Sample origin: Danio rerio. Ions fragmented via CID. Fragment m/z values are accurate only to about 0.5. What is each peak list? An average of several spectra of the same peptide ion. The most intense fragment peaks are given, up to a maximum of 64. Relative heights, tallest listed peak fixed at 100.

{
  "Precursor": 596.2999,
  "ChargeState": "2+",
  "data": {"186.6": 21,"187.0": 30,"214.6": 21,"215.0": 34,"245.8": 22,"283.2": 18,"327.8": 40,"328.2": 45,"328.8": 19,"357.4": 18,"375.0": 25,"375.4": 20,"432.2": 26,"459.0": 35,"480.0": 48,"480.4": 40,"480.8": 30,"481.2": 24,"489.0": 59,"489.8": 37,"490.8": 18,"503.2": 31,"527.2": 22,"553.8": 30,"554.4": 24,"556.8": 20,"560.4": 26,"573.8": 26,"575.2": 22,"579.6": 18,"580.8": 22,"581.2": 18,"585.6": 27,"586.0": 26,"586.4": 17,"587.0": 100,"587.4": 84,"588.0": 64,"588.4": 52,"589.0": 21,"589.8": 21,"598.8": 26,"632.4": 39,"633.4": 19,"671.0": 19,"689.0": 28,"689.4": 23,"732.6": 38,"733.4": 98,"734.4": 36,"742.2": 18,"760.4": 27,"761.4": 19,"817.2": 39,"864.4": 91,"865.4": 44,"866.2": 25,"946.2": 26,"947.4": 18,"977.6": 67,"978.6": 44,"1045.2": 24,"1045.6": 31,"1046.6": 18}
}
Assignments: 375.0 y3 +EVK; 432.2 y4 +G; 503.2 y5 +A; 632.4 y6 +E; 733.4 y7 +T; 864.4 y8 +M; 977.6 y9 +I; 215.0 b2 +DV; 328.2 b3 +I; 459.0 b4 +M; 560.4 b5 +T; 689.4 b6 +E; 760.4 b7 +A; 817.2 b8 +G; 1045.6 b10 +EV; 742.2 b7-H2O; 187.0 a2; 587.0 precursor-H2O++; 633.4 y6 13C; 734.4 y7 13C; 865.4 y8 13C; 978.6 y9 13C; 1046.6 b10 13C
Leading candidate: DVIMTEAGEVK
Certainty: confident, 99%
Also possible: n/a
Modifications: none; Theoretical neutral mass: 1190.5853 Da; Matched intensity: 45%; Stretches of unproven order: D1-V2, E9-V10